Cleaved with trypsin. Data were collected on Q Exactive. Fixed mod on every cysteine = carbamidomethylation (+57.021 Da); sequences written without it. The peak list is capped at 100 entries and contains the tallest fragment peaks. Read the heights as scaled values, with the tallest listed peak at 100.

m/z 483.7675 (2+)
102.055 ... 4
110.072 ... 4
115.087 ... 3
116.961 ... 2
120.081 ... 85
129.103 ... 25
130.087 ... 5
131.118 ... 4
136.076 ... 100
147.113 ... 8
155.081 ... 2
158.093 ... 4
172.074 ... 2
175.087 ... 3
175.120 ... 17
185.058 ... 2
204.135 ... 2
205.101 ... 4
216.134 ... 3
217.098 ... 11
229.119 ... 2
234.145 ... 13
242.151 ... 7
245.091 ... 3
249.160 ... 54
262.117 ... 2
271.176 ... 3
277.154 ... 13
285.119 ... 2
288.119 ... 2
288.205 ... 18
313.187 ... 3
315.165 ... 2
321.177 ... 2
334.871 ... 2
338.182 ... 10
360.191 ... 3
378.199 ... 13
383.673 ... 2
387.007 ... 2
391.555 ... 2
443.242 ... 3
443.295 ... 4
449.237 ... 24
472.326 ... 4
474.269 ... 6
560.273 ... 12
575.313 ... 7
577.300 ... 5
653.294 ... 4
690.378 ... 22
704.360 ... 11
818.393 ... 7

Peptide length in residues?
Residues: 9.

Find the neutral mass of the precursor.
(m/z − 1.00728) × 2 = 965.520 Da.

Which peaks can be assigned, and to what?
147.11 = y1 +K, 234.15 = y2 +S, 321.18 = y3 +S, 378.20 = y4 +G, 449.24 = y5 +A, 577.30 = y6 +Q, 690.38 = y7 +I, 277.15 = b2 +LY, 129.10 = y1-H2O, 130.09 = y1-NH3, 216.13 = y2-H2O, 360.19 = y4-H2O, 560.27 = y6-NH3, 249.16 = a2, 242.15 = internal-IQ, 313.19 = internal-IQA, 136.08 = immonium Y

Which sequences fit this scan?
LYIQAGSSK
Conf.: 99%

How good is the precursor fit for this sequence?
The calculated m/z is 483.7664, so the error is +2.3 ppm.

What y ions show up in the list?
y1, y2, y3, y4, y5, y6 and y7.

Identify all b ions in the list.
b2.

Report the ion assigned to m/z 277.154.
Ion b2 is the peak at m/z 277.154: the first 2 residues (LY), charge 1+.